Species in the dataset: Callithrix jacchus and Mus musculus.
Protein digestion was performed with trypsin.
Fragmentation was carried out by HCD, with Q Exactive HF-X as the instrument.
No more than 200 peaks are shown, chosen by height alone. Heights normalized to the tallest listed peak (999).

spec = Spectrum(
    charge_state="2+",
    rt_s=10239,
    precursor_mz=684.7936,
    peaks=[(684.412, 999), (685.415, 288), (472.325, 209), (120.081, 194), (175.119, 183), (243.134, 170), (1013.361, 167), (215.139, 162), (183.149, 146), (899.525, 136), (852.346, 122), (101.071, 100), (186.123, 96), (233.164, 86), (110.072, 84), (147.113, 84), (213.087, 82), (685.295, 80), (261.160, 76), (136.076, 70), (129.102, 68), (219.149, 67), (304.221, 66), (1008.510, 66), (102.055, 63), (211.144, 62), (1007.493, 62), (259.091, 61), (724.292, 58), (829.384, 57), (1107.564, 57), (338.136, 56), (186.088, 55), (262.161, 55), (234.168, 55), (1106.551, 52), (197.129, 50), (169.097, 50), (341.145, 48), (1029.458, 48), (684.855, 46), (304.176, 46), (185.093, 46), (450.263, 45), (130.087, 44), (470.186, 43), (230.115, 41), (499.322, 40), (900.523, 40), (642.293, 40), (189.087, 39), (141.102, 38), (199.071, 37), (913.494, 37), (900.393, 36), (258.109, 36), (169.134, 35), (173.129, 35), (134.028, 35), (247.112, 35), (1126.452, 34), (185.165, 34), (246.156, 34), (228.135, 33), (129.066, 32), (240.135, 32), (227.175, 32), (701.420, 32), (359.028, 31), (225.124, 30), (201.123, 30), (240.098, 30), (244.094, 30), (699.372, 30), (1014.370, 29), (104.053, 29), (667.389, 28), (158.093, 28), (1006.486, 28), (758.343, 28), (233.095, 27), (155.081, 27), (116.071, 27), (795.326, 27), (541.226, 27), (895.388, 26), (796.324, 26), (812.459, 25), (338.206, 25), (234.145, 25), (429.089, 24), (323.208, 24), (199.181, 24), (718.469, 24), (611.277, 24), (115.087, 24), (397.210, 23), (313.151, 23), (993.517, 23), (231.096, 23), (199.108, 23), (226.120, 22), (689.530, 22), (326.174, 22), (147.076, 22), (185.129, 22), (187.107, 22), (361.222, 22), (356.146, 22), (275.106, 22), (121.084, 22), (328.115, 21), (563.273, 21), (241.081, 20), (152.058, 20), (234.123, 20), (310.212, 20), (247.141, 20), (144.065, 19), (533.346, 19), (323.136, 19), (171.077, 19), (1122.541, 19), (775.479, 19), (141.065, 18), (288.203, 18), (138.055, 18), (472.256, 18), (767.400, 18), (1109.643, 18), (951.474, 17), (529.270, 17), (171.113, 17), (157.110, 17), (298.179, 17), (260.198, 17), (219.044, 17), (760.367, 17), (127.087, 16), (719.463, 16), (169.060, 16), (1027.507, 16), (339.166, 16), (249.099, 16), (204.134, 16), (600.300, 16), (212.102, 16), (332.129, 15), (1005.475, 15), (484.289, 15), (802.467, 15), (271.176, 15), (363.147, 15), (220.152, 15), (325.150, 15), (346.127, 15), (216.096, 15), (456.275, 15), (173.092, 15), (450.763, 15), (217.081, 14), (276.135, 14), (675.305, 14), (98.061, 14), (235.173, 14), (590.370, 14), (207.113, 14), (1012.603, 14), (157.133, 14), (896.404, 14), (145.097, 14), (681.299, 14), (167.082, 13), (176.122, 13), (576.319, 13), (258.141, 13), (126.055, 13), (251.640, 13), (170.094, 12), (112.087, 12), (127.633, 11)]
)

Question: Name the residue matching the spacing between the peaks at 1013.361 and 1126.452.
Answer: The gap is 113.091, which matches leucine or isoleucine (L/I), residue mass 113.084.

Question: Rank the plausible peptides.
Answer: {"ELIC(+58.01)GAC(+58.01)SDVSR": "near certain"}

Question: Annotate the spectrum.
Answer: 175.12 = y1 +R, 361.22 = y3 +VS, 563.27 = y5 +SD, 724.29 = y6 +C(+58.01), 795.33 = y7 +A, 852.35 = y8 +G, 1013.36 = y9 +C(+58.01), 1126.45 = y10 +I, 243.13 = b2 +EL, 157.11 = y1-H2O, 158.09 = y1-NH3, 611.28 = y11-H2O^2, 225.12 = b2-H2O, 338.21 = b3-H2O, 102.06 = a1, 215.14 = a2, 332.13 = internal IC(+58.01)G, 112.09 = imm. R-NH3, 176.12 = y1 iso1, 796.32 = y7 iso1, 1014.37 = y9 iso1
Likely also present: EEPLPTTTPAAIK, 2+, precursor 684.38. Ions: 147.11 = y1, 259.09 = b2, 260.20 = y2, 356.15 = b3, 499.32 = y5, 701.42 = y7, 802.47 = y8, 899.53 = y9, 1012.60 = y10